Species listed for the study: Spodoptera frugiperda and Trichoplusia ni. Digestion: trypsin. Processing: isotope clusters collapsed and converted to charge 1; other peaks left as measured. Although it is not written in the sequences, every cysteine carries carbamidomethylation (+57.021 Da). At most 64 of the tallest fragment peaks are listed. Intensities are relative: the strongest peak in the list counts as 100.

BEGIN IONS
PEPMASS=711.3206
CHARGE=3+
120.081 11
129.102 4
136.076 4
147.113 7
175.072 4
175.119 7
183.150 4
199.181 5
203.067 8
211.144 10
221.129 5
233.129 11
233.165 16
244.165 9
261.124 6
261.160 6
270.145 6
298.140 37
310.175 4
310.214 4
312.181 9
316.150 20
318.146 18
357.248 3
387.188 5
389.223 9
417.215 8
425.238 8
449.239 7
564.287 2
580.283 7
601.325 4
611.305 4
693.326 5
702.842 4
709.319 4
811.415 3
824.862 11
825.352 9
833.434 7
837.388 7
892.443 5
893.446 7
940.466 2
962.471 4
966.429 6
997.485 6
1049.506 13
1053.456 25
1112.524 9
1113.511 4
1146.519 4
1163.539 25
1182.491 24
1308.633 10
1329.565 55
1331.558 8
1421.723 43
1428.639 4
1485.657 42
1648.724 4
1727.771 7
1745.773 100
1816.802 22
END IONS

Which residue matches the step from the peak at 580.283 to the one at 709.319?
The two peaks differ by 129.036; this matches glutamate (E), residue mass 129.043.

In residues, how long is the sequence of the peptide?
Residues: 18.

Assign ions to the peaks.
175.12 [y1], 312.18 [y2], 449.24 [y3], 580.28 [y4], 709.32 [y5], 837.39 [y6], 966.43 [y7], 1053.46 [y8], 1182.49 [y9], 1329.57 [y10], 1428.64 [y11], 1485.66 [y12], 1648.72 [y13], 824.86 [y13^2+], 1745.77 [y14], 1816.80 [y15], 203.07 [b2], 316.15 [b3], 387.19 [b4], 1727.77 [y14-H2O], 298.14 [b3-H2O], 175.07 [a2], 233.13 [internal PY-CO], 261.12 [internal PY], 318.15 [internal PYG], 417.22 [internal PYGV], 564.29 [internal PYGVF], 693.33 [internal PYGVFE], 120.08 [imm F], 136.08 [imm Y]

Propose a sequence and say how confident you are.
DSLAPYGVFESEQEMHHR
Confidence: firm
Close rivals: -

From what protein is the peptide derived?
Poly(A) polymerase (LOC113505104, A0A7E5WT09, Trichoplusia ni), residues 57 to 74 (shared; other genes: 1).

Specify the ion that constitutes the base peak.
That peak, m/z 1745.773, is y14: the last 14 residues (PYGVFESEQEMHHR), charge 1+.

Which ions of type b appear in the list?
b2, b3 and b4.